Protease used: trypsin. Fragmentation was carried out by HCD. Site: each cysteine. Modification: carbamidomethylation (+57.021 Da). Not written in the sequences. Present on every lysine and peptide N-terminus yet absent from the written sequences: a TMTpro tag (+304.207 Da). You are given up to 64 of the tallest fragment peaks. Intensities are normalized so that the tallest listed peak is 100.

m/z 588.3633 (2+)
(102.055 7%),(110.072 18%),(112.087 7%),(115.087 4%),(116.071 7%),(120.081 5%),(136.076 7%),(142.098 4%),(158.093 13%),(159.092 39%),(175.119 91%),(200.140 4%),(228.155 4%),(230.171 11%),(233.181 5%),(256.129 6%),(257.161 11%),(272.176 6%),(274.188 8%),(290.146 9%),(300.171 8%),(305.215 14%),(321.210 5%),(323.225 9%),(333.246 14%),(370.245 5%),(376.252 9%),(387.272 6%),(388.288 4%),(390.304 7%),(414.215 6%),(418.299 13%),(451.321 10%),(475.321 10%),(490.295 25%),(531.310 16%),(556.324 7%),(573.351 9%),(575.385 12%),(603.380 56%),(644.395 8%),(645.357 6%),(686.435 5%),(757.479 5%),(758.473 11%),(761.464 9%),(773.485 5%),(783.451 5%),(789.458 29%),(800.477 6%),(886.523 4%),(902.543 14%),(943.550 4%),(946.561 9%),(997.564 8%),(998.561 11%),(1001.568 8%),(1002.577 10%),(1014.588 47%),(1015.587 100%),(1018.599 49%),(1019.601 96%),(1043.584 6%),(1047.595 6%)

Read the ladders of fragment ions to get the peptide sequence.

Precursor: m/z 588.3633; charge: 2+; neutral mass: 1174.712 Da.

y series, read from the C-terminus, starting from water plus a proton (19.018):
y1 175.119: +156.101 = R
y2 274.188: +99.069 = V
y3 387.272: +113.084 = L/I
y4 573.351: +186.079 = W
y5 686.435: +113.084 = L/I
y6 800.477: +114.042 = N
Taking the last y ion from MH+ leaves 375.24 = A with the terminal +304.21

b ions read from the N-terminal end; the starting point is a proton (1.007):
b1 376.252: +375.245 = A with the terminal +304.21
b2 490.295: +114.043 = N
b3 603.380: +113.085 = L/I
b4 789.458: +186.078 = W
b5 902.543: +113.085 = L/I
From: last b ion; to: whole peptide (MH+ - H2O); difference: 255.17 = a gap, perhaps R + V

The peptide matched here is ANIWLVR; its mass is calculated as 1174.715 Da. The ladders do not distinguish L from I.

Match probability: 0.99
Annotated peaks:
mz,ion
175.119,y1
603.380,b3
159.092,Imm-W
789.458,b4
490.295,b2
902.543,b5
305.215,intact tag
158.093,y1-NH3
575.385,a3
257.161,y2-NH3
376.252,b1
761.464,a4
573.351,y4
274.188,y2
112.087,Imm-R-NH3
556.324,y4-NH3
414.215,int. NIW
387.272,y3
800.477,y6
783.451,y6-NH3
370.245,y3-NH3
686.435,y5